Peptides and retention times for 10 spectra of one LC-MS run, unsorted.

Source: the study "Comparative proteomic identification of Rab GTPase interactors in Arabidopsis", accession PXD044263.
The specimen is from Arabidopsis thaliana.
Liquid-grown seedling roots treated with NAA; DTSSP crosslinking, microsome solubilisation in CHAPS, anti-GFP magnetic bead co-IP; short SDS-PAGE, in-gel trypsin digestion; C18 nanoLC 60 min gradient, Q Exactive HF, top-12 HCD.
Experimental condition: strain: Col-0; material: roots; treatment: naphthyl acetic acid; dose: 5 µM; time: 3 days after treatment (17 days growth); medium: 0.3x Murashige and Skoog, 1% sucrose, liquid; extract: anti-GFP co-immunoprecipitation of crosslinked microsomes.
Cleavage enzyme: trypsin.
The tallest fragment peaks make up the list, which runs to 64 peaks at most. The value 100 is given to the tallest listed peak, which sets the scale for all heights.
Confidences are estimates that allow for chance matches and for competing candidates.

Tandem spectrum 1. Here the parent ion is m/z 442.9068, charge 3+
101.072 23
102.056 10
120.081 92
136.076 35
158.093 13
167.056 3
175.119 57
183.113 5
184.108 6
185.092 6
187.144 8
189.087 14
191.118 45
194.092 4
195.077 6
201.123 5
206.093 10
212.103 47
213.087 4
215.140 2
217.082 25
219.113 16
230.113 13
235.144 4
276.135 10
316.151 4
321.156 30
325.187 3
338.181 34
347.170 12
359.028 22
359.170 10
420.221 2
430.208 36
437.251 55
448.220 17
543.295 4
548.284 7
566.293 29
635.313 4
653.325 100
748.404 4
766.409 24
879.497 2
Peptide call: AFQTILSEVYR
Reliability: almost certain, 99%
Close rivals: nothing close
Ion assignments:
101.072 23 imm(Q)
102.056 10 imm(E)
120.081 92 imm(F)
136.076 35 imm(Y)
158.093 13 y1-NH3
167.056 3 n/a
175.119 57 y1
183.113 5 int LS-H2O
184.108 6 n/a
185.092 6 n/a
187.144 8 int TI-CO
189.087 14 int SE-CO
191.118 45 a2
194.092 4 n/a
195.077 6 n/a
201.123 5 int LS
206.093 10 n/a
212.103 47 int QT-H2O
213.087 4 n/a
215.140 2 int TI
217.082 25 int SE
219.113 16 b2
230.113 13 int QT
235.144 4 n/a
276.135 10 int FQ
316.151 4 int SEV
321.156 30 y2-NH3
325.187 3 n/a
338.181 34 y2
347.170 12 b3
359.028 22 n/a
359.170 10 n/a
420.221 2 y3-NH3
430.208 36 b4-H2O
437.251 55 y3
448.220 17 b4
543.295 4 b5-H2O
548.284 7 y4-H2O
566.293 29 y4
635.313 4 y5-H2O
653.325 100 y5
748.404 4 y6-H2O
766.409 24 y6
879.497 2 y7
tR = 67.9 min

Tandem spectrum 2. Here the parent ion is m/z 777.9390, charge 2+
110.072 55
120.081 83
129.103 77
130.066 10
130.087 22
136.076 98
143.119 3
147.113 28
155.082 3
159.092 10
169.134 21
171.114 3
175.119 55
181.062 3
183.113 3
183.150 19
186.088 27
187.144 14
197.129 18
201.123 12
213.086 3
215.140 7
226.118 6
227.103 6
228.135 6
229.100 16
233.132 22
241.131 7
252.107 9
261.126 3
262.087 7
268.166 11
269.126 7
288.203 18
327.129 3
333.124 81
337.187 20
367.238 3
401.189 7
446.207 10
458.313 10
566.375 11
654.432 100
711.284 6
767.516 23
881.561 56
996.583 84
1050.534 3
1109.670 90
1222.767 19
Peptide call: ANM[+15.9949]ILDNLPVAVLR
Reliability: almost certain, 99%
Close rivals: nothing close
Ion assignments:
110.072 55 n/a
120.081 83 n/a
129.103 77 n/a
130.066 10 n/a
130.087 22 n/a
136.076 98 n/a
143.119 3 int VA-CO
147.113 28 n/a
155.082 3 n/a
159.092 10 n/a
169.134 21 int PV-CO
171.114 3 int VA
175.119 55 y1
181.062 3 n/a
183.113 3 n/a
183.150 19 n/a
186.088 27 b2
187.144 14 n/a
197.129 18 int PV
201.123 12 n/a
213.086 3 n/a
215.140 7 n/a
226.118 6 n/a
227.103 6 n/a
228.135 6 int NL
229.100 16 n/a
233.132 22 int M[+15.9949]I-CO
241.131 7 n/a
252.107 9 n/a
261.126 3 int M[+15.9949]I
262.087 7 int NM[+15.9949]
268.166 11 int PVA
269.126 7 b3-CH4SO
288.203 18 y2
327.129 3 n/a
333.124 81 b3
337.187 20 n/a
367.238 3 int PVAV
401.189 7 n/a
446.207 10 b4
458.313 10 y4
566.375 11 n/a
654.432 100 y6
711.284 6 n/a
767.516 23 y7
881.561 56 y8
996.583 84 y9
1050.534 3 n/a
1109.670 90 y10
1222.767 19 y11
tR = 74.4 min

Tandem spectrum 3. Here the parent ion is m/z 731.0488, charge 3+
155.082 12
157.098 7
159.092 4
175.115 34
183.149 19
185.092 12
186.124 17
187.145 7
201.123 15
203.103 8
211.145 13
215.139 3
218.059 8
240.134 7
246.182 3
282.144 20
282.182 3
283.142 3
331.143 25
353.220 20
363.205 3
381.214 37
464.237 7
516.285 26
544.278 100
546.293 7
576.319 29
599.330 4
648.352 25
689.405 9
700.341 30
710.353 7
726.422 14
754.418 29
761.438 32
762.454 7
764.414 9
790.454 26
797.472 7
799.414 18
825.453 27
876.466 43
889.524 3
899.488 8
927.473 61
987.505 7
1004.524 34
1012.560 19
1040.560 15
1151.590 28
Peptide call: YPARPDVQIFQDLC[+57.0215]LSIR
Reliability: highly likely, 90%
Close rivals: nothing close
Ion assignments:
155.082 12 n/a
157.098 7 n/a
159.092 4 n/a
175.115 34 n/a
183.149 19 n/a
185.092 12 n/a
186.124 17 n/a
187.145 7 n/a
201.123 15 n/a
203.103 8 n/a
211.145 13 n/a
215.139 3 n/a
218.059 8 n/a
240.134 7 n/a
246.182 3 n/a
282.144 20 n/a
282.182 3 n/a
283.142 3 n/a
331.143 25 n/a
353.220 20 n/a
363.205 3 n/a
381.214 37 n/a
464.237 7 b8^2
516.285 26 n/a
544.278 100 n/a
546.293 7 n/a
576.319 29 n/a
599.330 4 n/a
648.352 25 y5
689.405 9 n/a
700.341 30 b6
710.353 7 n/a
726.422 14 n/a
754.418 29 n/a
761.438 32 y6
762.454 7 n/a
764.414 9 n/a
790.454 26 n/a
797.472 7 n/a
799.414 18 b7
825.453 27 n/a
876.466 43 y7
889.524 3 n/a
899.488 8 n/a
927.473 61 b8
987.505 7 y8-NH3
1004.524 34 y8
1012.560 19 a9
1040.560 15 b9
1151.590 28 y9
tR = 79.1 min

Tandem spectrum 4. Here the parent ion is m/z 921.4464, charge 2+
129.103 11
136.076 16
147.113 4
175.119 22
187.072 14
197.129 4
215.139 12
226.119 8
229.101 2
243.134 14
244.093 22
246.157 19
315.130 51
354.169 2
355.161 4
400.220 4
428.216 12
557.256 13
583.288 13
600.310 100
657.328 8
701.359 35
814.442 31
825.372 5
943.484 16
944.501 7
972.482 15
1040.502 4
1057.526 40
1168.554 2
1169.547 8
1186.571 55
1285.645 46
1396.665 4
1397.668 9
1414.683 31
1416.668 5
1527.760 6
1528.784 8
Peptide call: ADQLEVENELTPQEAR
Reliability: almost certain, 99%
Close rivals: nothing close
Ion assignments:
129.103 11 n/a
136.076 16 n/a
147.113 4 n/a
175.119 22 y1
187.072 14 b2
197.129 4 int LT-H2O
215.139 12 int LT
226.119 8 int PQ
229.101 2 n/a
243.134 14 int LE
244.093 22 int DQ
246.157 19 y2
315.130 51 b3
354.169 2 n/a
355.161 4 int PQE
400.220 4 a4
428.216 12 b4
557.256 13 b5
583.288 13 y5-NH3
600.310 100 y5
657.328 8 n/a
701.359 35 y6
814.442 31 y7
825.372 5 n/a
943.484 16 y8
944.501 7 n/a
972.482 15 n/a
1040.502 4 y9-NH3
1057.526 40 y9
1168.554 2 y10-H2O
1169.547 8 y10-NH3
1186.571 55 y10
1285.645 46 y11
1396.665 4 y12-H2O
1397.668 9 y12-NH3
1414.683 31 y12
1416.668 5 n/a
1527.760 6 y13
1528.784 8 n/a
tR = 51.3 min

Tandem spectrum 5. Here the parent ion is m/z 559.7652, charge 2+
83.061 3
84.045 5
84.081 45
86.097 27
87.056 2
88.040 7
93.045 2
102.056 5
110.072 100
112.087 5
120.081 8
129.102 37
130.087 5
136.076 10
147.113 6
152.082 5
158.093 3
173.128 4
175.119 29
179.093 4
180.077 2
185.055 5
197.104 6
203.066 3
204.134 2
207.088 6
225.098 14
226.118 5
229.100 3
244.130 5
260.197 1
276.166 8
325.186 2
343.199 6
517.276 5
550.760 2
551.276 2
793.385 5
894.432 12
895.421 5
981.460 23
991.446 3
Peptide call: HSTFENVER
Reliability: almost certain, 99%
Close rivals: nothing close
Ion assignments:
83.061 3 n/a
84.045 5 imm(E-H2O)
84.081 45 n/a
86.097 27 n/a
87.056 2 imm(N)
88.040 7 n/a
93.045 2 n/a
102.056 5 imm(E)
110.072 100 imm(H)
112.087 5 imm(R-NH3)
120.081 8 imm(F)
129.102 37 n/a
130.087 5 n/a
136.076 10 n/a
147.113 6 n/a
152.082 5 n/a
158.093 3 y1-NH3
173.128 4 n/a
175.119 29 y1
179.093 4 n/a
180.077 2 n/a
185.055 5 n/a
197.104 6 a2
203.066 3 n/a
204.134 2 n/a
207.088 6 b2-H2O
225.098 14 b2
226.118 5 n/a
229.100 3 n/a
244.130 5 n/a
260.197 1 n/a
276.166 8 n/a
325.186 2 n/a
343.199 6 n/a
517.276 5 y4
550.760 2 precursor-H2O^2
551.276 2 n/a
793.385 5 y6
894.432 12 y7
895.421 5 n/a
981.460 23 y8
991.446 3 n/a
tR = 24.8 min

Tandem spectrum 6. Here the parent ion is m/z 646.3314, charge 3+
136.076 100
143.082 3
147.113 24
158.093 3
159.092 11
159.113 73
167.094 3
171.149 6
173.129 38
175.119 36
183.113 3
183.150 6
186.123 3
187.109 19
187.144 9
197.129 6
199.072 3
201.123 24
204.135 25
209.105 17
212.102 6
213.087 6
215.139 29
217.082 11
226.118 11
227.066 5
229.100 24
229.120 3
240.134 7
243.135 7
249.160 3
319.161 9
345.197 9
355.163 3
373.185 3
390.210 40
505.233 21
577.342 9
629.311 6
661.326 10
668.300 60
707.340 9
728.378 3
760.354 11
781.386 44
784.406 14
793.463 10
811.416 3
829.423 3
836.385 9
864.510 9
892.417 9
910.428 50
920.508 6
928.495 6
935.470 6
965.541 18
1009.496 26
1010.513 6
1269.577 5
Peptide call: AHKYEVTVVEIYDQSR
Reliability: almost certain, 99%
Close rivals: nothing close
Ion assignments:
136.076 100 imm(Y)
143.082 3 n/a
147.113 24 n/a
158.093 3 y1-NH3
159.092 11 n/a
159.113 73 n/a
167.094 3 n/a
171.149 6 n/a
173.129 38 int VT-CO
175.119 36 y1
183.113 3 int VT-H2O
183.150 6 n/a
186.123 3 n/a
187.109 19 n/a
187.144 9 n/a
197.129 6 n/a
199.072 3 n/a
201.123 24 int VT
204.135 25 n/a
209.105 17 b2
212.102 6 n/a
213.087 6 n/a
215.139 29 int EI-CO
217.082 11 n/a
226.118 11 n/a
227.066 5 n/a
229.100 24 n/a
229.120 3 int EV
240.134 7 n/a
243.135 7 int EI
249.160 3 n/a
319.161 9 n/a
345.197 9 n/a
355.163 3 n/a
373.185 3 y3-NH3
390.210 40 y3
505.233 21 y4
577.342 9 n/a
629.311 6 b5
661.326 10 n/a
668.300 60 y5
707.340 9 n/a
728.378 3 b6
760.354 11 n/a
781.386 44 y6
784.406 14 n/a
793.463 10 n/a
811.416 3 b7-H2O
829.423 3 b7
836.385 9 n/a
864.510 9 n/a
892.417 9 y7-H2O
910.428 50 y7
920.508 6 n/a
928.495 6 b8
935.470 6 n/a
965.541 18 n/a
1009.496 26 y8
1010.513 6 n/a
1269.577 5 n/a
tR = 51.8 min

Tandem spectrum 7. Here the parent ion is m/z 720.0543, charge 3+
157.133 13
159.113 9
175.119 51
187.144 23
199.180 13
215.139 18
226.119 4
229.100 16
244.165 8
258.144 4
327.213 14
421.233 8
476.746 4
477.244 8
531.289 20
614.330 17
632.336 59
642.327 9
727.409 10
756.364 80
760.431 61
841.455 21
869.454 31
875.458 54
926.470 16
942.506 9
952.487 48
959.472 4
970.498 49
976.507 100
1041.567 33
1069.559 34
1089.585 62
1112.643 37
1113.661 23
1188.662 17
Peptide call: AIDRGENLTVLTDKTENLR
Reliability: almost certain, 99%
Close rivals: nothing close
Ion assignments:
157.133 13 a2
159.113 9 n/a
175.119 51 y1
187.144 23 int LT-CO
199.180 13 n/a
215.139 18 int LT
226.119 4 n/a
229.100 16 n/a
244.165 8 n/a
258.144 4 n/a
327.213 14 n/a
421.233 8 n/a
476.746 4 b9-H2O^2
477.244 8 n/a
531.289 20 y4
614.330 17 y5-H2O
632.336 59 y5
642.327 9 b6
727.409 10 n/a
756.364 80 b7
760.431 61 y6
841.455 21 a8
869.454 31 b8
875.458 54 y7
926.470 16 n/a
942.506 9 a9
952.487 48 b9-H2O
959.472 4 y8-NH3
970.498 49 b9
976.507 100 y8
1041.567 33 a10
1069.559 34 b10
1089.585 62 y9
1112.643 37 n/a
1113.661 23 n/a
1188.662 17 y10
tR = 49.9 min

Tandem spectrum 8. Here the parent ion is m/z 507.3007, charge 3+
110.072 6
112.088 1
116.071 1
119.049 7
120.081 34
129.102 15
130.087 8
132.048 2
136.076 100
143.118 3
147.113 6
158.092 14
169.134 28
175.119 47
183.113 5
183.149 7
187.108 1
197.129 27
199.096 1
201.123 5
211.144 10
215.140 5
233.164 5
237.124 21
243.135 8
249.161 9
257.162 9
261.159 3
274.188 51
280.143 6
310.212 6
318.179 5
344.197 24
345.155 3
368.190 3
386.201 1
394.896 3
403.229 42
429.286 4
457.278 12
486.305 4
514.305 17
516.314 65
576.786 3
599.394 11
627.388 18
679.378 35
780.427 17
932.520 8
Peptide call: LPVFLGLTYLEVR
Reliability: almost certain, 99%
Close rivals: nothing close
Ion assignments:
110.072 6 n/a
112.088 1 imm(R-NH3)
116.071 1 n/a
119.049 7 n/a
120.081 34 imm(F)
129.102 15 n/a
130.087 8 n/a
132.048 2 n/a
136.076 100 imm(Y)
143.118 3 n/a
147.113 6 n/a
158.092 14 y1-NH3
169.134 28 int PV-CO
175.119 47 y1
183.113 5 n/a
183.149 7 a2
187.108 1 n/a
197.129 27 int PV
199.096 1 n/a
201.123 5 n/a
211.144 10 b2
215.140 5 int LT
233.164 5 int FL-CO
237.124 21 n/a
243.135 8 int LE
249.161 9 n/a
257.162 9 y2-NH3
261.159 3 int FL
274.188 51 y2
280.143 6 n/a
310.212 6 b3
318.179 5 int FLG
344.197 24 int PVF
345.155 3 n/a
368.190 3 n/a
386.201 1 y3-NH3
394.896 3 n/a
403.229 42 y3
429.286 4 a4
457.278 12 b4
486.305 4 n/a
514.305 17 int PVFLG
516.314 65 y4
576.786 3 n/a
599.394 11 a6
627.388 18 b6
679.378 35 y5
780.427 17 y6
932.520 8 y8-H2O
tR = 92.2 min

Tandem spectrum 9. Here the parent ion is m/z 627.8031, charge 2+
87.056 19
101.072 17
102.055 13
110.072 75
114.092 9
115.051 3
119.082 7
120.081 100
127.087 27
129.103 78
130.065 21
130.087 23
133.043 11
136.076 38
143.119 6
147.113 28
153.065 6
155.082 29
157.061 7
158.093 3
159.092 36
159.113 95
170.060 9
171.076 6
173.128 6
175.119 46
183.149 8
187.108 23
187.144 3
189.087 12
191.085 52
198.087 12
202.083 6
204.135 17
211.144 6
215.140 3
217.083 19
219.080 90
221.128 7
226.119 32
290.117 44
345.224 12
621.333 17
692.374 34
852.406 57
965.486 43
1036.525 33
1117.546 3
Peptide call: M[+15.9949]AALC[+57.0215]AFEVAR
Reliability: almost certain, 99%
Close rivals: nothing close
Ion assignments:
87.056 19 n/a
101.072 17 n/a
102.055 13 imm(E)
110.072 75 n/a
114.092 9 n/a
115.051 3 n/a
119.082 7 n/a
120.081 100 imm(F)
127.087 27 n/a
129.103 78 n/a
130.065 21 n/a
130.087 23 n/a
133.043 11 imm(C(cam))
136.076 38 n/a
143.119 6 n/a
147.113 28 n/a
153.065 6 n/a
155.082 29 b2-CH4SO
157.061 7 n/a
158.093 3 y1-NH3
159.092 36 n/a
159.113 95 n/a
170.060 9 n/a
171.076 6 n/a
173.128 6 n/a
175.119 46 y1
183.149 8 n/a
187.108 23 n/a
187.144 3 n/a
189.087 12 n/a
191.085 52 a2
198.087 12 n/a
202.083 6 n/a
204.135 17 n/a
211.144 6 n/a
215.140 3 n/a
217.083 19 n/a
219.080 90 b2
221.128 7 n/a
226.119 32 b3-CH4SO
290.117 44 b3
345.224 12 y3
621.333 17 y5
692.374 34 y6
852.406 57 y7
965.486 43 y8
1036.525 33 y9
1117.546 3 n/a
tR = 51.0 min

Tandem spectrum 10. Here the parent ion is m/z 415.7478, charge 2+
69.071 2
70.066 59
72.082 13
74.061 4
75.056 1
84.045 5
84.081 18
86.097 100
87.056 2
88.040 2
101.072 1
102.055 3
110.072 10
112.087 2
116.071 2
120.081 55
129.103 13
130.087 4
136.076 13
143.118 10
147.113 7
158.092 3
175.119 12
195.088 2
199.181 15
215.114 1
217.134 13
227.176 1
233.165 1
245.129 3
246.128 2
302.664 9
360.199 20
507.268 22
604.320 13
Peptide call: LLPFGAGR
Reliability: highly likely, 85%
Close rivals: LIPFGAGR, less likely, 10%
Ion assignments for the leading candidate:
69.071 2 n/a
70.066 59 imm(P)
72.082 13 n/a
74.061 4 n/a
75.056 1 n/a
84.045 5 n/a
84.081 18 n/a
86.097 100 imm(L/I)
87.056 2 n/a
88.040 2 n/a
101.072 1 n/a
102.055 3 n/a
110.072 10 n/a
112.087 2 imm(R-NH3)
116.071 2 n/a
120.081 55 imm(F)
129.103 13 n/a
130.087 4 n/a
136.076 13 n/a
143.118 10 n/a
147.113 7 n/a
158.092 3 y1-NH3
175.119 12 y1
195.088 2 n/a
199.181 15 a2
215.114 1 y2-NH3
217.134 13 int PF-CO
227.176 1 b2
233.165 1 n/a
245.129 3 int PF
246.128 2 n/a
302.664 9 y6^2
360.199 20 y4
507.268 22 y5
604.320 13 y6
tR = 45.0 min